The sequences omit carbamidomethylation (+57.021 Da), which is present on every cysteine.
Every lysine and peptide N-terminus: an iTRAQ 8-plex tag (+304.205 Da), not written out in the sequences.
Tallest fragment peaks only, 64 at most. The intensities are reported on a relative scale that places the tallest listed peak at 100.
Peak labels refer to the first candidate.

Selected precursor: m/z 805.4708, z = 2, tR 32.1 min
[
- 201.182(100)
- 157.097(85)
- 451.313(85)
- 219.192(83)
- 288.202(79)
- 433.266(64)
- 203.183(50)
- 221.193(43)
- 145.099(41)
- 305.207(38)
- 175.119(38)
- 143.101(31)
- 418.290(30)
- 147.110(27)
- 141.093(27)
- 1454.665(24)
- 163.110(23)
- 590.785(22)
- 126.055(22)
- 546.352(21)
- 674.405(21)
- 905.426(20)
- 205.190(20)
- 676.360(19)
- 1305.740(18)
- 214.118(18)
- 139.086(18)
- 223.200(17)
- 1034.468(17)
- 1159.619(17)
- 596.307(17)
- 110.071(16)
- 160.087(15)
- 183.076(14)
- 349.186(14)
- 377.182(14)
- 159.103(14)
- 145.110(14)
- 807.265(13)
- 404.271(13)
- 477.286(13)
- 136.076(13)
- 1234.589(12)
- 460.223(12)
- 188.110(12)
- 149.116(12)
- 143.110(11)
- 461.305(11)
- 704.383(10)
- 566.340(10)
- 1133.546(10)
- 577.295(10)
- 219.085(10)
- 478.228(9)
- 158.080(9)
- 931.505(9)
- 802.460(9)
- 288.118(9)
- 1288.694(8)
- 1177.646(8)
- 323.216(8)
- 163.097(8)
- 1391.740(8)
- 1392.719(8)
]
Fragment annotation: {"305.207": "tag ion", "433.266": "b1", "451.313": "y1", "546.352": "b2", "566.340": "y2", "674.405": "b3", "802.460": "b4", "931.505": "b5", "1159.619": "b7"}
Best match: QLQQELDK (confident)
Modifications: only the fixed ones; Chemical formula: C56[13C]14H120N18[15N]2O22; Calculated mass: 1608.9296 Da; Precursor mass error: -1.6 ppm; Bonds covered: 7 of 7; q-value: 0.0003; Observed mass: 1608.927 Da

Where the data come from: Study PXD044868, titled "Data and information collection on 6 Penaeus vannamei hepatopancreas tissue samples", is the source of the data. The analysed material came from Penaeus vannamei. Proteolysis: trypsin. What were the spectra measured on? Q Exactive HF.